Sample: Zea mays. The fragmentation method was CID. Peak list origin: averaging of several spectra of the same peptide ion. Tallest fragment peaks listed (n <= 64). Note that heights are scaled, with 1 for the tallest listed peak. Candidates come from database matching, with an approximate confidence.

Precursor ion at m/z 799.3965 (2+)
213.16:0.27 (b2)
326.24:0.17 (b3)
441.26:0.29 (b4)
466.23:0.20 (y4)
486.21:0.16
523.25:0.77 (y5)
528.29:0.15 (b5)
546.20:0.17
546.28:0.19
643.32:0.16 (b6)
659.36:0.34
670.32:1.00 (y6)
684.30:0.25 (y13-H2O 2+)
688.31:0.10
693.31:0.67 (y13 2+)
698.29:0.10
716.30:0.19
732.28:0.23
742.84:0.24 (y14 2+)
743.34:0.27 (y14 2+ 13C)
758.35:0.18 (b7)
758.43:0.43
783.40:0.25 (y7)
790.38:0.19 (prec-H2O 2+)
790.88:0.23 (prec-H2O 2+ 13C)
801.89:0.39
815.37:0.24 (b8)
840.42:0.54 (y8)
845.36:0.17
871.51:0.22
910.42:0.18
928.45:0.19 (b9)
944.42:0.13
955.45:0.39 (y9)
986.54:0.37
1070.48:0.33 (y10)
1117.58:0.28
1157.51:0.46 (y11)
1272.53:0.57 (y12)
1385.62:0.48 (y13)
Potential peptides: {"IVLDSDDGLFGGFSR": 0.99}
Theoretical neutral mass: 1596.7784 Da | Intensity explained: 70% | Residues the ladder does not order: G12-R15